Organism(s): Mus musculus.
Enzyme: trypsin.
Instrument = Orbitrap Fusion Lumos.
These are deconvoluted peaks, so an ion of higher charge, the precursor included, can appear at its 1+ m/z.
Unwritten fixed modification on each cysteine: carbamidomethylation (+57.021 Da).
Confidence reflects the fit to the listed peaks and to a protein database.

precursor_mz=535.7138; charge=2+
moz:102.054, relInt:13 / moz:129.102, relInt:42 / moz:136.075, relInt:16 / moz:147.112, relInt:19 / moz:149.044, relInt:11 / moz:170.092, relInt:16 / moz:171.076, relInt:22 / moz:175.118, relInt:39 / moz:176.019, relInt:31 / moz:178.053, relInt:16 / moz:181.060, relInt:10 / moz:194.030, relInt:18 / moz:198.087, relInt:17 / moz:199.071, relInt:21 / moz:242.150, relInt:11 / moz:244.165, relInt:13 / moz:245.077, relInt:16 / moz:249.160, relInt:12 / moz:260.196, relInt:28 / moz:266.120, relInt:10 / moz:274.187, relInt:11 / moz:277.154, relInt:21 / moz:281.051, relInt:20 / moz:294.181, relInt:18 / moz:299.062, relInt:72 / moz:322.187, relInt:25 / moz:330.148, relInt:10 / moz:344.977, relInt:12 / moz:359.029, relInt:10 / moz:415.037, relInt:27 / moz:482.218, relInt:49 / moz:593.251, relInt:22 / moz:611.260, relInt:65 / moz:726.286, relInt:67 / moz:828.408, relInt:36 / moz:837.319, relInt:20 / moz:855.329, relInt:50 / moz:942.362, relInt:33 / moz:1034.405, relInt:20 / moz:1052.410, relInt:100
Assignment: QSEDECFR
Probability: 0.99
Modified residues: only the fixed ones | Molecular formula: C42H63N13O18S | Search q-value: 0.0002 | Observed mass: 1069.413 Da
Peak labels:
- E immonium, 102.05
- y1, 175.12
- b2-H2O, 198.09
- b2-NH3, 199.07
- y2, 322.19
- y3, 482.22
- y4-H2O, 593.25
- y4, 611.26
- y5, 726.29
- y6-H2O, 837.32
- y6, 855.33
- y7, 942.36